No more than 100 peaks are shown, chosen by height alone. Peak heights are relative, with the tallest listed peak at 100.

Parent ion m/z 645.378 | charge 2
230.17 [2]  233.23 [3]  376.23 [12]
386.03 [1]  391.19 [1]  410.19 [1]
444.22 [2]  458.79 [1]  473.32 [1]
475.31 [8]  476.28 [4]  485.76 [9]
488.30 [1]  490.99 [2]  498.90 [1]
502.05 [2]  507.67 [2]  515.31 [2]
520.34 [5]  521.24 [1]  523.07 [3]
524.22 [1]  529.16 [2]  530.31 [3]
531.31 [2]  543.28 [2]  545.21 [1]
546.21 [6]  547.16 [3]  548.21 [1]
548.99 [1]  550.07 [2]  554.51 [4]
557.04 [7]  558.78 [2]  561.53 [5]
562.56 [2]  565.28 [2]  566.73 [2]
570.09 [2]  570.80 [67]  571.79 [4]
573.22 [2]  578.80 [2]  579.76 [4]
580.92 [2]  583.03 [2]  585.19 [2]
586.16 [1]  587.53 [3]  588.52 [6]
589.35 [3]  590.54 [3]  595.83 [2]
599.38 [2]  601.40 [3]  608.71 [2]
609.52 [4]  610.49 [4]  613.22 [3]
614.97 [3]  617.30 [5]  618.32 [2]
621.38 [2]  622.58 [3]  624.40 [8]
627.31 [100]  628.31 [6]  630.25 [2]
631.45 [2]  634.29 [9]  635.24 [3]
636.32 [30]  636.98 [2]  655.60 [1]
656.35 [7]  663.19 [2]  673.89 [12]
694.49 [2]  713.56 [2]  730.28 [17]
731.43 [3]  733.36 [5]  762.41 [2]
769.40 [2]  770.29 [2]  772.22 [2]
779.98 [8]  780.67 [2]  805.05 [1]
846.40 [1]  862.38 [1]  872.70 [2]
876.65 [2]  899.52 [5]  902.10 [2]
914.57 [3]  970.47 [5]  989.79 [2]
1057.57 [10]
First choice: [+229.1629]-TLIVGGEASTL (high, 90%)
Modifications: a TMT 6/10/11-plex tag on the N-terminus
Formula: C54[13C]4H101N12[15N]O19
Share of listed intensity explained: 15%
Neutral mass: 1288.741 Da
Specificity: one end was not made by the enzyme
Stretches of unproven order: T1-L2, G5-E7, T10-L11
Marked peaks: 233.23 y2, 444.22 b2, 634.29 y7, 635.24 y7 M+1, 636.32 precursor-H2O++, 656.35 b4, 733.36 y8, 899.52 b7, 970.47 b8, 1057.57 b9

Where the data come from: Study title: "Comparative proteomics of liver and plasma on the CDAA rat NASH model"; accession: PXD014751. Material from Rattus norvegicus was analysed. Sample conditions: strain: Han Wistar (RjHan:WI); time: 12 weeks on diet; diet: CDAA and CSAA animals mixed in one TMT plex. The peptides come from proteins digested with trypsin. Instrument used: Orbitrap Fusion Lumos. Fragmentation used: CID. MS2 resolution: low (0.5 m/z tolerance).